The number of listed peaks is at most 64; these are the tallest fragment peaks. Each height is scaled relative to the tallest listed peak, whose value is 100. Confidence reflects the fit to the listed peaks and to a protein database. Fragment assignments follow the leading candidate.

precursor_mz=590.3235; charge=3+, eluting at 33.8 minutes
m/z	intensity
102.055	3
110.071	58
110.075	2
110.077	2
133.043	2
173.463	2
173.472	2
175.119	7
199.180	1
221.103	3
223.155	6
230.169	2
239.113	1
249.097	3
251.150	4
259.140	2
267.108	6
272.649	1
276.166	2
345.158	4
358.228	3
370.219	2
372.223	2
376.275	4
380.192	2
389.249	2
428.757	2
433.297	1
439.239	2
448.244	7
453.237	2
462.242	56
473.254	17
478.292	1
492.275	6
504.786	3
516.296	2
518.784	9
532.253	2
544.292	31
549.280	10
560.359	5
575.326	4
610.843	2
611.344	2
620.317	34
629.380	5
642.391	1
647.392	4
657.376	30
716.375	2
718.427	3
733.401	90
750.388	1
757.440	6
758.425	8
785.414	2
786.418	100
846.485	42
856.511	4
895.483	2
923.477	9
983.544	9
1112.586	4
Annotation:
mz,ion
175.12,y1 +R
276.17,y2 +T
389.25,y3 +L
549.28,y4 +C[Carbamidomethyl]
620.32,y5 +A
733.40,y6 +L
846.49,y7 +I
983.54,y8 +H
492.28,y8 2+
1112.59,y9 +E
358.23,b1 +[TMT6plex]-Q
473.25,b2 +D
544.29,b3 +A
657.38,b4 +I
786.42,b5 +E
923.48,b6 +H
462.24,b6 2+
518.78,b7 2+ +I
575.33,b8 2+ +L
610.84,b9 2+ +A
259.14,y2-NH3
372.22,y3-NH3
532.25,y4-NH3
716.38,y6-NH3
453.24,b6-H2O 2+
516.30,a3
629.38,a4
758.43,a5
895.48,a6
223.16,HI-CO internal
239.11,EH-CO internal
249.10,EH-H2O internal
251.15,HI internal
267.11,EH internal
345.16,LAC[Carbamidomethyl] internal
380.19,IEH internal
102.06,imm(E)
110.07,imm(H)
133.04,imm(C(cam))
230.17,cleaved tag
611.34,b9 2+ iso1
Candidates: {"[TMT6plex]-QDAIEHILAC[Carbamidomethyl]LTR": "99%"}
PTMs: a TMT 6/10/11-plex tag on the N-terminus and carbamidomethylation on C10
Chemical formula: C73[13C]4H130N21[15N]O23S
Monoisotopic mass: 1767.9504 Da
Precursor error: -1.0 ppm
Matched intensity: 90%
Species: Chaetomium thermophilum
Neutral mass: 1767.949 Da

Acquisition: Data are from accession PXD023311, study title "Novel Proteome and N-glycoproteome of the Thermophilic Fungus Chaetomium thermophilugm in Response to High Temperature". The sample is from Thermochaetoides thermophila. Recorded for this sample: strain: CGMCC 3.17990; material: mycelium; medium: CCM medium; time: 3 days growth; temperature: 30, 50 and 55 °C mixed in one TMT set; fraction: 2. Protease used: trypsin. Fragmentation: HCD; instrument: Q Exactive Plus.